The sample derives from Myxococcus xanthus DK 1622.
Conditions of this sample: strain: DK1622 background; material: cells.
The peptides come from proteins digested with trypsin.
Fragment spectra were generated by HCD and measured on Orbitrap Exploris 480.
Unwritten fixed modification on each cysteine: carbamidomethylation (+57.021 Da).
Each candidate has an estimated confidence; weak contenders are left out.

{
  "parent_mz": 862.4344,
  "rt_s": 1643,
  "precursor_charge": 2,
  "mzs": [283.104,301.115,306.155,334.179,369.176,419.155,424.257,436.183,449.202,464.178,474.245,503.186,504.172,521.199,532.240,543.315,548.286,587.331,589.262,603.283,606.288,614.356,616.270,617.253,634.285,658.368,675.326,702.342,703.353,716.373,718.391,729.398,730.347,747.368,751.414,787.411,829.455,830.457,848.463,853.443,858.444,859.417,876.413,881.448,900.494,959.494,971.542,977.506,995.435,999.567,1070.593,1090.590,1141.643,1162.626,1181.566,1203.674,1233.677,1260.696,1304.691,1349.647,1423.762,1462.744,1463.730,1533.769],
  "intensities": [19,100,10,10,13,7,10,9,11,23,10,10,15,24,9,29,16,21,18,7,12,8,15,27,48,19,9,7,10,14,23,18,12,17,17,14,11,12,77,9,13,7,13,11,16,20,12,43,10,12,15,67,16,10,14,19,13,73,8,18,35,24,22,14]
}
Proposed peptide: DGQYGLIEPHAPAIAAT
P(correct): 0.99
Modifications: none
Elemental formula: C77H118N20O25
Explained intensity: 70%
Bonds covered: 12 of 16
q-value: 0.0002
Source protein: Ribosome hibernation promoting factor (yfiA, Q1DDE8)
Position in protein: 203-219
Species: Myxococcus xanthus
Neutral mass: 1722.854 Da
Termini: one end was not made by the enzyme
Assigned peaks: 543.32 y6; 614.36 y7; 751.41 y8; 848.46 y9; 977.51 y10; 1090.59 y11; 1203.67 y12; 1260.70 y13; 1423.76 y14; 301.12 b3; 464.18 b4; 521.20 b5; 634.29 b6; 747.37 b7; 876.41 b8; 1181.57 b11; 1349.65 b13; 675.33 b13(2+); 1462.74 b14; 1533.77 b15; 830.46 y9-H2O; 959.49 y10-H2O; 283.10 b3-H2O; 503.19 b5-H2O; 504.17 b5-NH3; 616.27 b6-H2O; 617.25 b6-NH3; 730.35 b7-NH3; 436.18 a4; 606.29 a6; 306.16 int. PHA; 334.18 int. YGL; 424.26 int. PAIAA; 474.25 int. PHAPA; 587.33 int. PHAPAI